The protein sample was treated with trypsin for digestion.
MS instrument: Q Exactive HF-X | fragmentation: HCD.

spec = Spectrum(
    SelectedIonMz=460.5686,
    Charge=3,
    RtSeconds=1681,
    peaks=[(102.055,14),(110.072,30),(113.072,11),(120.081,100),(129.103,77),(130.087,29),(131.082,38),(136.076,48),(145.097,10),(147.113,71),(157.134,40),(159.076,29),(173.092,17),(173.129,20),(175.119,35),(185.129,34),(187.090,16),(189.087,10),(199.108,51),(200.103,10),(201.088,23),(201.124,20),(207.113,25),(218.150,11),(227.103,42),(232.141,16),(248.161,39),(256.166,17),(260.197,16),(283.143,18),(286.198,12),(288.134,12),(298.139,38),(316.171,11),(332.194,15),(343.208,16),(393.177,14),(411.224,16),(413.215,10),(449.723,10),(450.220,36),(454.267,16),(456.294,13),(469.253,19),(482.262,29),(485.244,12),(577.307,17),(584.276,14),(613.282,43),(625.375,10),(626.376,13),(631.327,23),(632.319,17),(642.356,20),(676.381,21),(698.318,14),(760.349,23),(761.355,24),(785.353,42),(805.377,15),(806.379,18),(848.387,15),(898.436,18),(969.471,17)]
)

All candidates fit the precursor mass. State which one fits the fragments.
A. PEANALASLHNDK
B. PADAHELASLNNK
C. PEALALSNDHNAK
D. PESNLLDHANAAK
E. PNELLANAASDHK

C, sequence PEALALSNDHNAK.

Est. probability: 0.99
Annotated peaks:
102.055  immonium E
110.072  immonium H
129.103  y1-H2O
130.087  y1-NH3
147.113  y1
199.108  a2
201.124  y2-NH3
218.150  y2
227.103  b2
256.166  internal-ALA
298.139  b3
332.194  y3
393.177  y7 2+
411.224  b4
449.723  y8 2+
454.267  a5
469.253  y4
482.262  b5
485.244  y9 2+
577.307  y11 2+
584.276  y5
698.318  y6
785.353  y7
898.436  y8
969.471  y9